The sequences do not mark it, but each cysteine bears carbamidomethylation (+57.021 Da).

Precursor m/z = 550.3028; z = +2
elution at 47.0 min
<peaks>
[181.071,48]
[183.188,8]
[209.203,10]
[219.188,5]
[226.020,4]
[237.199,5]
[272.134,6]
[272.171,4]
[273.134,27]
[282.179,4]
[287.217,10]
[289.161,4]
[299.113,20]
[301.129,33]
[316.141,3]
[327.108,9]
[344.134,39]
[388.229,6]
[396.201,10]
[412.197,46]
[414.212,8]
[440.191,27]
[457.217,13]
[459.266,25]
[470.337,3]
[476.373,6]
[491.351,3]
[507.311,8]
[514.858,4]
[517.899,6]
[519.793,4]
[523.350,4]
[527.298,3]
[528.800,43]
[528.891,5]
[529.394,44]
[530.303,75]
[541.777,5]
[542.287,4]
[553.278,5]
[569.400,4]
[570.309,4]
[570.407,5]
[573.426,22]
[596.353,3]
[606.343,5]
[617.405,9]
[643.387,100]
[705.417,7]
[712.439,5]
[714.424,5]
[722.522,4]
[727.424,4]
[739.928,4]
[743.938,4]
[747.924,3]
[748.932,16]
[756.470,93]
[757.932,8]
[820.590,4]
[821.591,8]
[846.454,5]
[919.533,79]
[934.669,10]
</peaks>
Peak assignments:
b1: 181.071
y2-NH3: 272.134
y2: 289.161
a2: 316.141
b2: 344.134
y3: 388.229
b3: 457.217
y4: 459.266
y5: 530.303
y6: 643.387
y7: 756.470
y8: 919.533
Peptide call: (+43.01)-HYLLAAVNR - 99%
PTMs: carbamylation on the N-terminus; Formula: C49H78N16O13; Mass error: -2.2 ppm; Intensity explained: 49%; Cleavages seen: 7 of 8; Species: Homo sapiens; Measured neutral mass: 1098.591 Da; Residues whose order the peaks leave open: N8-R9

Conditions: The sample was prepared from Homo sapiens. Experimental condition: strain: BT-474; material: cultured breast cancer cells; extract: full proteome, hydrophilic strong anion exchange fractionation; fraction: 3. Peptides were produced with trypsin as the protease. The fragments were produced by HCD.